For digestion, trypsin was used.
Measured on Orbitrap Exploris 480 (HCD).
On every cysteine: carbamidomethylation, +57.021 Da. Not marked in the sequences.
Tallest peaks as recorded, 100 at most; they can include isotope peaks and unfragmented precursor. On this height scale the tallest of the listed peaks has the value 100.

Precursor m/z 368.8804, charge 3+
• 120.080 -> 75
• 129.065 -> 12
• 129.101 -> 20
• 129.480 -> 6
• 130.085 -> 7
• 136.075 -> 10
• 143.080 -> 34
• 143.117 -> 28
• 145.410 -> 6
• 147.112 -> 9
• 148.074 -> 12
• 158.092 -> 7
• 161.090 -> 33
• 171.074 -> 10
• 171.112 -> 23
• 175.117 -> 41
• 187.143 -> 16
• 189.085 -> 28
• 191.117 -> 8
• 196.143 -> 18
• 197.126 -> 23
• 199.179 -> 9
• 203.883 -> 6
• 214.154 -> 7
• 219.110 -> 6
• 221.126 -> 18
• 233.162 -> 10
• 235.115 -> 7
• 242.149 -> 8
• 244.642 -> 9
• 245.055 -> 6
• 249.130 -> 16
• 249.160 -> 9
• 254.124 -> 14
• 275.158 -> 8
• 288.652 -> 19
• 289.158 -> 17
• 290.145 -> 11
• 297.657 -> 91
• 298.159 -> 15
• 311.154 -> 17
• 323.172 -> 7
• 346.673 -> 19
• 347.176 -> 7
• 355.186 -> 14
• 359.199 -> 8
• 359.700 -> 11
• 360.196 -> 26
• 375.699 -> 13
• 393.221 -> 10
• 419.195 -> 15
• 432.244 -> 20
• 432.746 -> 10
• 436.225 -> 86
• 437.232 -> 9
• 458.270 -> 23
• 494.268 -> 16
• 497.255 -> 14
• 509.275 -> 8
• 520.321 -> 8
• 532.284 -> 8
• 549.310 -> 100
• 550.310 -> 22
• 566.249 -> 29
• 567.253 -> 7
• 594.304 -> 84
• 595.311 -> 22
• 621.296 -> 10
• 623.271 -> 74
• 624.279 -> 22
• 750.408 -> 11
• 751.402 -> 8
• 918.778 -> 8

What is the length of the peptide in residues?
Residues: 11.

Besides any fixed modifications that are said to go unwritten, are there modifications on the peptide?
None.

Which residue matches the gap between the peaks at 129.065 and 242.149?
The residue mass of leucine or isoleucine (L/I) is 113.084, which matches the gap of 113.084.

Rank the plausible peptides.
AGILGVPHGQR (confidence 99%)

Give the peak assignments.
129.065 b2, 158.092 y1-17, 175.117 y1, 214.154 a3, 242.149 b3, 249.130 y4(2+), 297.657 y5(2+), 298.159 y5(2+) isotope, 360.196 y3, 375.699 y7(2+), 432.244 y8(2+), 432.746 y8(2+) isotope, 497.255 y4, 594.304 y5, 595.311 y5 isotope, 750.408 y7

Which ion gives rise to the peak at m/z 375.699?
mz=375.699; ion=y7(2+); description=the last 7 residues (GVPHGQR), charge 2+

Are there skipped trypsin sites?
Zero.

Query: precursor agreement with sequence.
Expected m/z 368.8806; deviation -0.5 ppm.